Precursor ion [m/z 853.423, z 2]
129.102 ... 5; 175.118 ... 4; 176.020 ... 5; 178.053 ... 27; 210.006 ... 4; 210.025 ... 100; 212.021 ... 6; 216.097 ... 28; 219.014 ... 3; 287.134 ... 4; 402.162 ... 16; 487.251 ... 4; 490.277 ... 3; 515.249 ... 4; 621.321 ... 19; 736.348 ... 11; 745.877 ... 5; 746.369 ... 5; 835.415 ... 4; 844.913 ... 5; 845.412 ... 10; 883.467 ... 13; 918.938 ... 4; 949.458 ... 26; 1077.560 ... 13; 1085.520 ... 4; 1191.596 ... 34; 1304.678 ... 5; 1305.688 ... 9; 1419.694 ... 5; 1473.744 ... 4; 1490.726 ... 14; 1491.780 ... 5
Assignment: SQADINKNVDMMLAR, probability 99%
Chemical formula: C69H120N22O24S2; Intensity explained: 51%; Bonds covered: 11 of 14; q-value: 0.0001
Peak labels:
129.102 ... 5 = n/a; 175.118 ... 4 = y1; 176.020 ... 5 = n/a; 178.053 ... 27 = n/a; 210.006 ... 4 = n/a; 210.025 ... 100 = n/a; 212.021 ... 6 = n/a; 216.097 ... 28 = b2; 219.014 ... 3 = n/a; 287.134 ... 4 = b3; 402.162 ... 16 = b4; 487.251 ... 4 = a5; 490.277 ... 3 = y4; 515.249 ... 4 = b5; 621.321 ... 19 = y5; 736.348 ... 11 = y6; 745.877 ... 5 = y13 2+; 746.369 ... 5 = n/a; 835.415 ... 4 = y7; 844.913 ... 5 = precursor-NH3 2+; 845.412 ... 10 = n/a; 883.467 ... 13 = n/a; 918.938 ... 4 = n/a; 949.458 ... 26 = y8; 1077.560 ... 13 = y9; 1085.520 ... 4 = b10; 1191.596 ... 34 = y10; 1304.678 ... 5 = y11; 1305.688 ... 9 = n/a; 1419.694 ... 5 = y12; 1473.744 ... 4 = n/a; 1490.726 ... 14 = y13; 1491.780 ... 5 = n/a

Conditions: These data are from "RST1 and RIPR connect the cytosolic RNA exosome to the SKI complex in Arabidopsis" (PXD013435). Organism of origin: Arabidopsis thaliana. The protein sample was treated with trypsin for digestion. The experiment used Q Exactive as its mass spectrometer.